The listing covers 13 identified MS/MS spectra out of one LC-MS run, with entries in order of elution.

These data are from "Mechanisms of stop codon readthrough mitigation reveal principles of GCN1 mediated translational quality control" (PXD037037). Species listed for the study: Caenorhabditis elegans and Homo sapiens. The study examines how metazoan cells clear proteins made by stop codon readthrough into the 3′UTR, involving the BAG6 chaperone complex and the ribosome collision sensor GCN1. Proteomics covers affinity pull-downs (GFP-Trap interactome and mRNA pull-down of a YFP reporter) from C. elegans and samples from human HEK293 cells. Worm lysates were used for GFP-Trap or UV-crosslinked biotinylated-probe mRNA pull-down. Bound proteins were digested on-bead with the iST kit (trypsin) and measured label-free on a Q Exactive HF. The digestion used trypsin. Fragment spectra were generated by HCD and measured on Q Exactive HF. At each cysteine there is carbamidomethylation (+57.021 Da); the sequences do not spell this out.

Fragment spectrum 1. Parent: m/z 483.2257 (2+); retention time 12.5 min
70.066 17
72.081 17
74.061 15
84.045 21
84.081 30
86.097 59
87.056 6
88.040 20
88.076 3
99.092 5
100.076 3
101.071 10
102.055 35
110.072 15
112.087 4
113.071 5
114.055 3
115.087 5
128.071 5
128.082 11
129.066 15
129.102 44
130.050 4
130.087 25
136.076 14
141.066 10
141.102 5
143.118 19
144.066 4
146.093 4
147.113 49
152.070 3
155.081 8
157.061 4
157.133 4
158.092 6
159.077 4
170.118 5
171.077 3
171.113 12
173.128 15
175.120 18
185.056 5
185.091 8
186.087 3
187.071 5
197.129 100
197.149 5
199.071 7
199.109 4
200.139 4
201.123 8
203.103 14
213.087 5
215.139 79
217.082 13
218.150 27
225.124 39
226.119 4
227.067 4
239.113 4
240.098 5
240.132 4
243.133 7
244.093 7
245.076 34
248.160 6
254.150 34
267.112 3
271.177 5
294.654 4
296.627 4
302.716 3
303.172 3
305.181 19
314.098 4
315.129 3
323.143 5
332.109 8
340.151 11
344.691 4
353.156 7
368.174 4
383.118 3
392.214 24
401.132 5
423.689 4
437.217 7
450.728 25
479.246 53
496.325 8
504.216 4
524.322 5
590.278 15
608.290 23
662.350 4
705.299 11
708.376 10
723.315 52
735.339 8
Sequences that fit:
- ELDESSSAK | 99%
Explained peaks: 147.113 = y1 +K, 218.150 = y2 +A, 305.181 = y3 +S, 392.214 = y4 +S, 479.246 = y5 +S, 608.290 = y6 +E, 723.315 = y7 +D, 243.133 = b2 +EL, 129.102 = y1-H2O, 130.087 = y1-NH3, 200.139 = y2-H2O, 201.123 = y2-NH3, 590.278 = y6-H2O, 705.299 = y7-H2O, 353.156 = y7-H2O²⁺, 225.124 = b2-H2O, 340.151 = b3-H2O, 102.055 = a1, 215.139 = a2, 141.066 = int(SA-H2O), 159.077 = int(SA), 199.071 = int(ES-H2O), 217.082 = int(ES), 227.067 = int(DE-H2O), 245.076 = int(DE), 314.098 = int(DES-H2O), 332.109 = int(DES), 84.045 = imm(E-H2O), 84.081 = imm(K-NH3), 86.097 = imm(L/I), 88.040 = imm(D)

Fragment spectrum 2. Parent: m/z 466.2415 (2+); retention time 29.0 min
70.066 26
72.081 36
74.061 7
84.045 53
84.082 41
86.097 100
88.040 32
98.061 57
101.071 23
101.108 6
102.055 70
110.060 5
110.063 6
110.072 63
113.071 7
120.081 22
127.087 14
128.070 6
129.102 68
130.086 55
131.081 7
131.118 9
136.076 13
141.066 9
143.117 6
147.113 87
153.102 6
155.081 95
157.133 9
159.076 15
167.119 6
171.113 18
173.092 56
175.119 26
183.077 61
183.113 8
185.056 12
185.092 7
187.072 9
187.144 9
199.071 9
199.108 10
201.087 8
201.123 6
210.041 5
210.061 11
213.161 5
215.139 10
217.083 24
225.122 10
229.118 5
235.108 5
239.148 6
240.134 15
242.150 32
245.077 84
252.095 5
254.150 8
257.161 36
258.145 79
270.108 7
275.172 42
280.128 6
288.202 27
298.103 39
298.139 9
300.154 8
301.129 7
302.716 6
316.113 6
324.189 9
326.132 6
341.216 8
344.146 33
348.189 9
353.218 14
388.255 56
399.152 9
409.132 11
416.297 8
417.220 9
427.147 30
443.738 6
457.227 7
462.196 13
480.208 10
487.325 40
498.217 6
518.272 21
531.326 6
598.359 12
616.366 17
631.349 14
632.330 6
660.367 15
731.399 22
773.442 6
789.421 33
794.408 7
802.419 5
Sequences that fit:
- EADEVLQK | 99%
Explained peaks: 147.113 = y1 +K, 275.172 = y2 +Q, 388.255 = y3 +L, 487.325 = y4 +V, 616.366 = y5 +E, 731.399 = y6 +D, 201.087 = b2 +EA, 316.113 = b3 +D, 129.102 = y1-H2O, 130.086 = y1-NH3, 257.161 = y2-H2O, 258.145 = y2-NH3, 598.359 = y5-H2O, 183.077 = b2-H2O, 298.103 = b3-H2O, 427.147 = b4-H2O, 102.055 = a1, 173.092 = a2, 326.132 = int(DEV-H2O), 341.216 = int(VLQ), 344.146 = int(DEV), 457.227 = int(DEVL), 72.081 = imm(V), 84.045 = imm(E-H2O), 84.082 = imm(K-NH3), 86.097 = imm(L/I), 88.040 = imm(D), 101.071 = imm(Q), 101.108 = imm(K)

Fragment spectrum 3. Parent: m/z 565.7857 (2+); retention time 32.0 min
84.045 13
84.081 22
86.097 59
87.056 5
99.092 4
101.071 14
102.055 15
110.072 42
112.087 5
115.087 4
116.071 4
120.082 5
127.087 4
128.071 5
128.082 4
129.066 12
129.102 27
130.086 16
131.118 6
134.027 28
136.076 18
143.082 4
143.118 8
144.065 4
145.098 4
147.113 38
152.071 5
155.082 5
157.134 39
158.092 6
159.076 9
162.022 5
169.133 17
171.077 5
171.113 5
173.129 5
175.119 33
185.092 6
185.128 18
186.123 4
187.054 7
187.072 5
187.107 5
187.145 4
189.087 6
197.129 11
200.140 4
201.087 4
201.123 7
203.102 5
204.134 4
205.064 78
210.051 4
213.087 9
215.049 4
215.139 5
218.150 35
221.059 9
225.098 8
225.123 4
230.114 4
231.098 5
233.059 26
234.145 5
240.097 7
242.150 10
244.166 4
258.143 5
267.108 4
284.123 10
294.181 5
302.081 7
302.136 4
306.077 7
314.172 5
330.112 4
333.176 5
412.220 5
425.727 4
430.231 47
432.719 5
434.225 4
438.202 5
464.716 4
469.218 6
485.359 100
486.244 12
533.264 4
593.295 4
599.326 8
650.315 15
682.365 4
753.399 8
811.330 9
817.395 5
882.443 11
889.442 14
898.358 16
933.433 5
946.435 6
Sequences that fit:
- AIEAM(+15.99)ISSHR | 98%
Explained peaks: 175.119 = y1 +R, 486.244 = y4 +SSH, 599.326 = y5 +I, 817.395 = y7 +AM(+15.99), 946.435 = y8 +E, 185.128 = b2 +AI, 314.172 = b3 +E, 158.092 = y1-NH3, 469.218 = y4-NH3, 682.365 = y6-CH4SO, 753.399 = y7-CH4SO, 882.443 = y8-CH4SO, 464.716 = y8-H2O²⁺, 157.134 = a2, 84.045 = imm(E-H2O), 86.097 = imm(L/I), 102.055 = imm(E), 110.072 = imm(H), 112.087 = imm(R-NH3)

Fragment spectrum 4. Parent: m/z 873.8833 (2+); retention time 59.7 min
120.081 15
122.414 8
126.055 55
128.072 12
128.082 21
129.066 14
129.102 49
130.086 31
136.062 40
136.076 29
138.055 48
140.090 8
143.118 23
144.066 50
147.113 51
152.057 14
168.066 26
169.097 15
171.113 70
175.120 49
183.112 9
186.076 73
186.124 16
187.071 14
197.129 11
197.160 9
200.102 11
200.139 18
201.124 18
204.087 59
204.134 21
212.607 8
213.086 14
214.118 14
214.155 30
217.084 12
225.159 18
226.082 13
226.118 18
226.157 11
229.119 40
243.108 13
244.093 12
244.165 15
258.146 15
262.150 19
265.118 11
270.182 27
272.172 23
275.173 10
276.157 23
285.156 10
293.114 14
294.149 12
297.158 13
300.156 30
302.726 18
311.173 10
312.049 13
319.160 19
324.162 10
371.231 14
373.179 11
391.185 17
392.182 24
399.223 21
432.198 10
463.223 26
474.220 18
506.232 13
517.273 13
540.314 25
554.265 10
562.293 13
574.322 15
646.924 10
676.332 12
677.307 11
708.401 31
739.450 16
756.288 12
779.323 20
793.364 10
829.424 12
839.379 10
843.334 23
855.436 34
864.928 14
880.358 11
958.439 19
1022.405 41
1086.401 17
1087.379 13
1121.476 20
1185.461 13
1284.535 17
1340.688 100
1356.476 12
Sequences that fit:
- VAVEYVDQSGEEM(+15.99)M(+15.99)K | 99%
Explained peaks: 147.113 = y1 +K, 294.149 = y2 +M(+15.99), 756.288 = y6, 843.334 = y7 +S, 1086.401 = y9 +DQ, 1185.461 = y10 +V, 171.113 = b2 +VA, 270.182 = b3 +V, 399.223 = b4 +E, 562.293 = b5 +Y, 129.102 = y1-H2O, 130.086 = y1-NH3, 779.323 = y7-CH4SO, 1022.405 = y9-CH4SO, 1121.476 = y10-CH4SO, 1284.535 = y11-CH4SO, 143.118 = a2, 371.231 = a4, 136.076 = imm(Y)

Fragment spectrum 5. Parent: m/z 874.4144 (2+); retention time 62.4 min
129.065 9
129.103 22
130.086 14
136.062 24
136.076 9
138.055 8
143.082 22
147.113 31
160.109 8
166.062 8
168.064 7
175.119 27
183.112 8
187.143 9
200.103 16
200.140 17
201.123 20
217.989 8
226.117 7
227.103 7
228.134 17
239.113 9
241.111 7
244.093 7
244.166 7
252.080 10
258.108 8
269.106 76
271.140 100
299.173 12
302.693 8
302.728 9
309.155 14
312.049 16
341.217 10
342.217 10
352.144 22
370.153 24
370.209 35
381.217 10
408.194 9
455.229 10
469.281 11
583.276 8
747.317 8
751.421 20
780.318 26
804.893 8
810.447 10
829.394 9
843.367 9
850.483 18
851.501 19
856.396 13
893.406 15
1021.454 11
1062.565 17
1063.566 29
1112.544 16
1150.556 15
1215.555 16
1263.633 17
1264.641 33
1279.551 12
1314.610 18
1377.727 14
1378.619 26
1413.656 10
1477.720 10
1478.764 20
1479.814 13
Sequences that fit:
- AAQVVEEQIDQEM(+15.99)NK | 99%
Explained peaks: 147.113 = y1 +K, 408.194 = y3 +M(+15.99)N, 780.318 = y6 +DQE, 893.406 = y7 +I, 1021.454 = y8 +Q, 1279.551 = y10 +EE, 1378.619 = y11 +V, 143.082 = b2 +AA, 271.140 = b3 +Q, 370.209 = b4 +V, 469.281 = b5 +V, 129.103 = y1-H2O, 130.086 = y1-NH3, 1215.555 = y10-CH4SO, 342.217 = a4, 299.173 = int(AQV)

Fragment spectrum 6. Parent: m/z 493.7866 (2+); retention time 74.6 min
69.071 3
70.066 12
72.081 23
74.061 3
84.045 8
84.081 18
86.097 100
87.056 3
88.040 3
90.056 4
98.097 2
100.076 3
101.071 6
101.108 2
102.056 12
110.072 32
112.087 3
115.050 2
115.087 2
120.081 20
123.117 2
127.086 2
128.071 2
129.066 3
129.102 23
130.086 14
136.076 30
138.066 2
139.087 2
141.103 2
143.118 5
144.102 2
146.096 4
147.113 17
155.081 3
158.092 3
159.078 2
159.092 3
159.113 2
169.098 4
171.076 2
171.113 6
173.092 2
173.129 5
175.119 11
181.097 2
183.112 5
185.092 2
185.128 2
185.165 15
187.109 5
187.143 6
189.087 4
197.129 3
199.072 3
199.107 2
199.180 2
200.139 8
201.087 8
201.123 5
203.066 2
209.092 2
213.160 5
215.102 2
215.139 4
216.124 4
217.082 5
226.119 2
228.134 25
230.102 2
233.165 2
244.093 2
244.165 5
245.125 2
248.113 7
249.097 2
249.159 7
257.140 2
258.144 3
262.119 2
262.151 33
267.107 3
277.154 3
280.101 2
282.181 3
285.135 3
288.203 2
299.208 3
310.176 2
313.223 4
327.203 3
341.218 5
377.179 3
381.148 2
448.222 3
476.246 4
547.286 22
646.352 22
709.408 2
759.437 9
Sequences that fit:
- GGIIVAVDSR | 99%
Explained peaks: 175.119 = y1 +R, 262.151 = y2 +S, 377.179 = y3 +D, 476.246 = y4 +V, 547.286 = y5 +A, 646.352 = y6 +V, 759.437 = y7 +I, 115.050 = b2 +GG, 228.134 = b3 +I, 341.218 = b4 +I, 158.092 = y1-NH3, 245.125 = y2-NH3, 87.056 = a2, 200.139 = a3, 313.223 = a4, 72.081 = imm(V), 86.097 = imm(L/I), 88.040 = imm(D), 112.087 = imm(R-NH3)

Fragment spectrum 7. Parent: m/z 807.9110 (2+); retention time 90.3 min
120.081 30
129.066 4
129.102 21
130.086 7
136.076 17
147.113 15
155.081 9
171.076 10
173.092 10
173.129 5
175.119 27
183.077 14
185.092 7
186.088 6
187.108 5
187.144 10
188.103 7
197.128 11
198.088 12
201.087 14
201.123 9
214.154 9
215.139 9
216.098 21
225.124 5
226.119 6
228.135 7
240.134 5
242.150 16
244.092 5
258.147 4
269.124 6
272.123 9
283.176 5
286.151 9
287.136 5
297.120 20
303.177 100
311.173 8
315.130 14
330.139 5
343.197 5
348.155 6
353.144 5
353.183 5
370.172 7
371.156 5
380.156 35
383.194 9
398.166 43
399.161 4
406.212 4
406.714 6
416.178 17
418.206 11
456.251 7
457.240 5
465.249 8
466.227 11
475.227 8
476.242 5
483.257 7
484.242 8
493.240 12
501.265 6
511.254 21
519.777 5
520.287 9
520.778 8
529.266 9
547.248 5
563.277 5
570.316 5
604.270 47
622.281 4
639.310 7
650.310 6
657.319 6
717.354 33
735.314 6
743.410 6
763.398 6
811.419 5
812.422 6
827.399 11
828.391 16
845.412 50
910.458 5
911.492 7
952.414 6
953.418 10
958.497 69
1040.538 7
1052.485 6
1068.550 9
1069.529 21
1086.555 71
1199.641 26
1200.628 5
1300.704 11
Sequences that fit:
- EANTLQIQLGEDQR | 99%
Explained peaks: 175.119 = y1 +R, 303.177 = y2 +Q, 418.206 = y3 +D, 547.248 = y4 +E, 604.270 = y5 +G, 717.354 = y6 +L, 845.412 = y7 +Q, 958.497 = y8 +I, 1086.555 = y9 +Q, 1199.641 = y10 +L, 201.087 = b2 +EA, 315.130 = b3 +N, 416.178 = b4 +T, 529.266 = b5 +L, 657.319 = b6 +Q, 286.151 = y2-NH3, 827.399 = y7-H2O, 828.391 = y7-NH3, 1069.529 = y9-NH3, 183.077 = b2-H2O, 297.120 = b3-H2O, 398.166 = b4-H2O, 511.254 = b5-H2O, 639.310 = b6-H2O, 173.092 = a2, 287.136 = a3, 501.265 = a5, 186.088 = int(AN), 187.144 = int(TL-CO), 188.103 = int(NT-CO), 197.128 = int(TL-H2O), 198.088 = int(NT-H2O), 214.154 = int(LQ-CO), 215.139 = int(TL), 216.098 = int(NT), 242.150 = int(LQ), 244.092 = int(DQ), 343.197 = int(TLQ), 457.240 = int(NTLQ)
Probably co-isolated: AHRGELFVQVTSAEELSSSNQK [z=3] - 147.113 = y1, 563.277 = y5, 650.310 = y6, 763.398 = y7, 811.419 = b7

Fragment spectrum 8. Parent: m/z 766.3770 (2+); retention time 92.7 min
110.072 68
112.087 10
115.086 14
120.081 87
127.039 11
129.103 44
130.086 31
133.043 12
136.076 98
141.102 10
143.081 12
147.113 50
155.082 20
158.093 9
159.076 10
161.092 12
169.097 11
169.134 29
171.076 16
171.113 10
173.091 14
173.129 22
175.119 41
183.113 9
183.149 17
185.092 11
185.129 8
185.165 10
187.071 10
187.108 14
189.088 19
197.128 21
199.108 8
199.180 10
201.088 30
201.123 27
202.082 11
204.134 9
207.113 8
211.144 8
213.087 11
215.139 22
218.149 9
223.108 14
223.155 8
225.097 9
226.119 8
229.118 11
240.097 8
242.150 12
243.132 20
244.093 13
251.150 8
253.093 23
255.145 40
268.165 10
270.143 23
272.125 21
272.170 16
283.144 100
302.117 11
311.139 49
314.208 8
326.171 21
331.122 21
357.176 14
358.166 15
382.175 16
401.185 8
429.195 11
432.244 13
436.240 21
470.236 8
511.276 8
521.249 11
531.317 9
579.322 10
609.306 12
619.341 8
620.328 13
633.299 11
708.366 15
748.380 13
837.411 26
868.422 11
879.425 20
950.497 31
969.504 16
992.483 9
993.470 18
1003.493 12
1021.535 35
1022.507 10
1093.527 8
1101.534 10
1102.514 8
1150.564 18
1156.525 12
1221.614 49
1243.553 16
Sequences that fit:
- FYAEALEEERFK | 99%
Explained peaks: 147.113 = y1 +K, 579.322 = y4 +ERF, 708.366 = y5 +E, 837.411 = y6 +E, 950.497 = y7 +L, 1021.535 = y8 +A, 511.276 = y8²⁺, 1150.564 = y9 +E, 1221.614 = y10 +A, 311.139 = b2 +FY, 382.175 = b3 +A, 129.103 = y1-H2O, 130.086 = y1-NH3, 283.144 = a2, 272.125 = int(AEA), 112.087 = imm(R-NH3), 120.081 = imm(F), 136.076 = imm(Y)

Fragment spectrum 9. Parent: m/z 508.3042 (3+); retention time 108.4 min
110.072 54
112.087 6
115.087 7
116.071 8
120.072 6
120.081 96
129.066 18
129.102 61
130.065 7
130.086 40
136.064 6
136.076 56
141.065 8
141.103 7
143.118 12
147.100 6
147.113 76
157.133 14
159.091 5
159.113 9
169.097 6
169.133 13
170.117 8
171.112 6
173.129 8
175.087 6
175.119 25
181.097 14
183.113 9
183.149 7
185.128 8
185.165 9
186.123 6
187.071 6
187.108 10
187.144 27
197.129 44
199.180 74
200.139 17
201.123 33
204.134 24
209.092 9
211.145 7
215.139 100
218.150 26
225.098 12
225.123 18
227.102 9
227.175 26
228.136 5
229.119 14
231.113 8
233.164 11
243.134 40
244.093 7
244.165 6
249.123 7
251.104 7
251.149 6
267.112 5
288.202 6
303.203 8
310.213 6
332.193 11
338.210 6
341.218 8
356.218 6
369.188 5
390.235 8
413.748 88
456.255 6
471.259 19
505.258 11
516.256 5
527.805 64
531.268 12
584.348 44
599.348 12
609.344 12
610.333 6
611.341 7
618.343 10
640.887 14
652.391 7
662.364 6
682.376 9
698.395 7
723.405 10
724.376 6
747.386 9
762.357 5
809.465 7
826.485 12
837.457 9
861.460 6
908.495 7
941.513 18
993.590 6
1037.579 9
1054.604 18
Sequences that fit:
- ELLILDARPAVNAK | 99%
Explained peaks: 147.113 = y1 +K, 218.150 = y2 +A, 332.193 = y3 +N, 599.348 = y6 +PAV, 826.485 = y8 +AR, 413.748 = y8²⁺, 941.513 = y9 +D, 471.259 = y9²⁺, 1054.604 = y10 +L, 527.805 = y10²⁺, 584.348 = y11²⁺ +I, 640.887 = y12²⁺ +L, 243.134 = b2 +EL, 356.218 = b3 +L, 129.102 = y1-H2O, 130.086 = y1-NH3, 200.139 = y2-H2O, 201.123 = y2-NH3, 809.465 = y8-NH3, 1037.579 = y10-NH3, 225.123 = b2-H2O, 338.210 = b3-H2O, 215.139 = a2, 456.255 = int(LDAR), 112.087 = imm(R-NH3)

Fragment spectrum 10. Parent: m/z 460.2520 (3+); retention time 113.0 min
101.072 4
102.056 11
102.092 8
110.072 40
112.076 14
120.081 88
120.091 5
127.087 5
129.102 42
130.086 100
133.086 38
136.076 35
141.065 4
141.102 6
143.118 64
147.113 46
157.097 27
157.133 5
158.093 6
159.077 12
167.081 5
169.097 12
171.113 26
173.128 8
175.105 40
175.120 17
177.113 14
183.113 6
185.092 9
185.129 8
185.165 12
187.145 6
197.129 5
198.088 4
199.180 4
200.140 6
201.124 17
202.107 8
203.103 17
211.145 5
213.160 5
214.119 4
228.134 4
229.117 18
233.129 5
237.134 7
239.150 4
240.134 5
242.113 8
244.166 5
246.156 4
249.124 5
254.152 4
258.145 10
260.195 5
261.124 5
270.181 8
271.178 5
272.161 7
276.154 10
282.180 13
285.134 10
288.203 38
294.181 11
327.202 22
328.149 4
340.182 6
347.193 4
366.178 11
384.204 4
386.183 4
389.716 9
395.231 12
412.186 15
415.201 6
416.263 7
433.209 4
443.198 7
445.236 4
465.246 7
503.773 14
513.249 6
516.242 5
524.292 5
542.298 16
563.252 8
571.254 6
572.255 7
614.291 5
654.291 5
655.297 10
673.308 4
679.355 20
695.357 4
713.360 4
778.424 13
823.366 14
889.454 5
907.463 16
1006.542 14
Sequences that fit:
- TTGIVEVHFTFK | 99%
Explained peaks: 147.113 = y1 +K, 294.181 = y2 +F, 395.231 = y3 +T, 542.298 = y4 +F, 679.355 = y5 +H, 340.182 = y5²⁺, 778.424 = y6 +V, 389.716 = y6²⁺, 907.463 = y7 +E, 1006.542 = y8 +V, 503.773 = y8²⁺, 203.103 = b2 +TT, 129.102 = y1-H2O, 130.086 = y1-NH3, 889.454 = y7-H2O, 445.236 = y7-H2O²⁺, 185.092 = b2-H2O, 242.113 = b3-H2O, 175.105 = a2, 254.152 = int(TGI-H2O), 270.181 = int(GIV), 272.161 = int(TGI), 366.178 = int(EVH), 384.204 = int(VHF), 386.183 = int(HFT), 465.246 = int(VEVH), 513.249 = int(EVHF), 102.056 = imm(E), 110.072 = imm(H), 120.081 = imm(F)

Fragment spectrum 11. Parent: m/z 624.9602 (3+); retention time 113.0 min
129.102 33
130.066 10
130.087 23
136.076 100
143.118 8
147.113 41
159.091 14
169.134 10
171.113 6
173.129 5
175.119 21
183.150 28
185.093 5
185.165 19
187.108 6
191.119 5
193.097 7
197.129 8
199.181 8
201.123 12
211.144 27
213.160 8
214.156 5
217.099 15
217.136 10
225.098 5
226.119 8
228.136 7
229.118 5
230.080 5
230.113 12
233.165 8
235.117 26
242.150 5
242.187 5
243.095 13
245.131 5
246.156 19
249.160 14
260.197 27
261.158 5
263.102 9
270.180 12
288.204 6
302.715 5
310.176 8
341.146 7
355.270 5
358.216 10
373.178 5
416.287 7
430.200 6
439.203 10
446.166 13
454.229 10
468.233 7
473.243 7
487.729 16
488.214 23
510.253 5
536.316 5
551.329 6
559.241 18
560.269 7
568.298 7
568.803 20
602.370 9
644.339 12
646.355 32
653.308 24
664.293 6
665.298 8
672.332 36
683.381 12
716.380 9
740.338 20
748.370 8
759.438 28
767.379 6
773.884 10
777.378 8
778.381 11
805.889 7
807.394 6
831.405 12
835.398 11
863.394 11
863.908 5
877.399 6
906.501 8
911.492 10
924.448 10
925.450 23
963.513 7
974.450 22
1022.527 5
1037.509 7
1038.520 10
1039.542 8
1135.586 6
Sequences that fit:
- FDDERFGM(+15.99)EQWGVLK | 90%
Explained peaks: 147.113 = y1 +K, 260.197 = y2 +L, 416.287 = y4 +GV, 602.370 = y5 +W, 748.370 = y12²⁺, 805.889 = y13²⁺ +D, 863.394 = y14²⁺ +D, 263.102 = b2 +FD, 129.102 = y1-H2O, 130.087 = y1-NH3, 242.187 = y2-H2O, 773.884 = y13-CH4SO²⁺, 831.405 = y14-CH4SO²⁺, 159.091 = imm(W)

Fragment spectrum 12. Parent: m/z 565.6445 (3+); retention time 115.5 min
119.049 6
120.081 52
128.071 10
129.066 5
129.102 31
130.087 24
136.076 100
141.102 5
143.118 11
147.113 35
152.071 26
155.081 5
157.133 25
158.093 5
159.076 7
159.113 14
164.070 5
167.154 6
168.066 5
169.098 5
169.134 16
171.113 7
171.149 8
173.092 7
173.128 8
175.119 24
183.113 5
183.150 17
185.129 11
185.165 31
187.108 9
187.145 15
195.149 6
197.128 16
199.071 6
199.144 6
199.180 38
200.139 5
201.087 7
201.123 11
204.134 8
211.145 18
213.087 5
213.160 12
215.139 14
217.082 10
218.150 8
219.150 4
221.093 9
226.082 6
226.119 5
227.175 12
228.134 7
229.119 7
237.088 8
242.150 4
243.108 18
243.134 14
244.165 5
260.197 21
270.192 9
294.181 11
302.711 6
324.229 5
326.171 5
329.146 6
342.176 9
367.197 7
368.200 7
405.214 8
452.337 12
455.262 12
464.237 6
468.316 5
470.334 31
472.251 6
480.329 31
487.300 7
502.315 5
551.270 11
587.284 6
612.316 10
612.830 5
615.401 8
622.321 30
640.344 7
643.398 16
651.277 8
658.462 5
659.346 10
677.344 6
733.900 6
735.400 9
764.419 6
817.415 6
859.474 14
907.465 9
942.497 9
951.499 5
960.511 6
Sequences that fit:
- RIPIYTDTIAEQFK | 99%
Explained peaks: 147.113 = y1 +K, 294.181 = y2 +F, 622.321 = y5 +AEQ, 735.400 = y6 +I, 368.200 = y6²⁺, 270.192 = b2 +RI, 480.329 = b4 +PI, 643.398 = b5 +Y, 859.474 = b7 +TD, 960.511 = b8 +T, 129.102 = y1-H2O, 130.087 = y1-NH3, 405.214 = y3-NH3, 175.119 = b3-H2O²⁺, 942.497 = b8-H2O, 472.251 = b8-NH3²⁺, 452.337 = a4, 615.401 = a5, 324.229 = int(IPI), 329.146 = int(AEQ), 120.081 = imm(F), 136.076 = imm(Y)

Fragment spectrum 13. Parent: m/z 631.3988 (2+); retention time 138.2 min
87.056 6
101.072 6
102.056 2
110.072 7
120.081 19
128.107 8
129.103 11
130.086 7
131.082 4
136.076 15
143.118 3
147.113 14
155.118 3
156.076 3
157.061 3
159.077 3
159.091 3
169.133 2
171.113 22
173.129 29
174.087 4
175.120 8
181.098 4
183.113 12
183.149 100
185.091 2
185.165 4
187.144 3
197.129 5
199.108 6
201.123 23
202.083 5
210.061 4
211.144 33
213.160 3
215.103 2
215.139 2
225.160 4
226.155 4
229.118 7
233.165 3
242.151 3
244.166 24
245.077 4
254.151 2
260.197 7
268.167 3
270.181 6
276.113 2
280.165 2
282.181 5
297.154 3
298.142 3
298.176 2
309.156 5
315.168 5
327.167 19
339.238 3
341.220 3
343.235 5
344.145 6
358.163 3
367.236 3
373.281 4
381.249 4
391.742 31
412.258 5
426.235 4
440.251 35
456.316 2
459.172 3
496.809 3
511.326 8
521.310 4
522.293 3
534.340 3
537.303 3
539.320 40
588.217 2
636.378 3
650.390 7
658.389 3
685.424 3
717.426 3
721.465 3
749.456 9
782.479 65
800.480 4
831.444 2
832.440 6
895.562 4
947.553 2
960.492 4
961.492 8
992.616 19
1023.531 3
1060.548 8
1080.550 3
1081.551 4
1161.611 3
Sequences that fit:
- LGVPIPTQIVPK | 99%
Explained peaks: 147.113 = y1 +K, 244.166 = y2 +P, 343.235 = y3 +V, 456.316 = y4 +I, 685.424 = y6 +TQ, 782.479 = y7 +P, 391.742 = y7²⁺, 895.562 = y8 +I, 992.616 = y9 +P, 496.809 = y9²⁺, 171.113 = b2 +LG, 270.181 = b3 +V, 367.236 = b4 +P, 129.103 = y1-H2O, 130.086 = y1-NH3, 226.155 = y2-H2O, 143.118 = a2, 339.238 = a4, 254.151 = int(GVP), 309.156 = int(PTQ-H2O), 327.167 = int(PTQ), 341.220 = int(QIV), 440.251 = int(IPTQ), 537.303 = int(PIPTQ), 539.320 = int(PTQIV), 650.390 = int(PIPTQI), 101.072 = imm(Q)